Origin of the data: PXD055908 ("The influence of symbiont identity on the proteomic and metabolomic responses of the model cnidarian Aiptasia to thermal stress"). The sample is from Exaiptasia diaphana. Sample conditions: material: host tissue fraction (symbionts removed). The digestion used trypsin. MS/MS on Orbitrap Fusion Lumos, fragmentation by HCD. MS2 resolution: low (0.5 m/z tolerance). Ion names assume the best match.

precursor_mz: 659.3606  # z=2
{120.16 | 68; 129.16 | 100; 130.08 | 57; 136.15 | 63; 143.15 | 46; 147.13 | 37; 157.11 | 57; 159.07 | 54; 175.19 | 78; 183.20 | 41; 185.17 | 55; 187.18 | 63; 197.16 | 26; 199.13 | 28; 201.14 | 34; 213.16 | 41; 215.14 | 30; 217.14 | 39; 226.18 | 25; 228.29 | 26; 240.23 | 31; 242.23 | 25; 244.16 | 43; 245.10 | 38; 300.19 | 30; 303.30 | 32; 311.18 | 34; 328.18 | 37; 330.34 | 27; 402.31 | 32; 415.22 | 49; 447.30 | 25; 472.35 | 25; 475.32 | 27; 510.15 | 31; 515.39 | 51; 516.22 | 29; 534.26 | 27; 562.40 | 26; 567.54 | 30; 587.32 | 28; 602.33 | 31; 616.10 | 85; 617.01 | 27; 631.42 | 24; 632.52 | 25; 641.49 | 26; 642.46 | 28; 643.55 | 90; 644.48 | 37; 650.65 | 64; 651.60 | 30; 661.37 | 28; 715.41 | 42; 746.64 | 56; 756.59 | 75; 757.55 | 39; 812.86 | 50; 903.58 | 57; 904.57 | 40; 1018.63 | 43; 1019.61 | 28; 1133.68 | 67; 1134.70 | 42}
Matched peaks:
  175.19 y1
  303.30 y2
  402.31 y3
  515.39 y4
  643.55 y5
  756.59 y6
  903.58 y7
  1018.63 y8
  510.15 y8(2+)
  1133.68 y9
  567.54 y9(2+)
  616.10 y10(2+)
  185.17 b2
  300.19 b3
  415.22 b4
  562.40 b5
  534.26 a5
  157.11 a2 or y1-H2O
  650.65 prec-H2O(2+)
  120.16 immonium F
  644.48 y5 M+1
  757.55 y6 M+1
  904.57 y7 M+1
  1019.61 y8 M+1
  1134.70 y9 M+1
Interpretation: SPDDFLQLVKR
How sure: very high, 99%
Molecular formula: C59H96N16O18; Calculated mass: 1316.7089 Da; Precursor error: -1.7 ppm; Explained intensity: 46%; Bonds covered: 10 of 10; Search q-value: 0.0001; Source protein: Glutamate dehydrogenase (A0A913XDK2); Residues: 8-18; Measured neutral mass: 1316.707 Da; Residues whose order the peaks leave open: none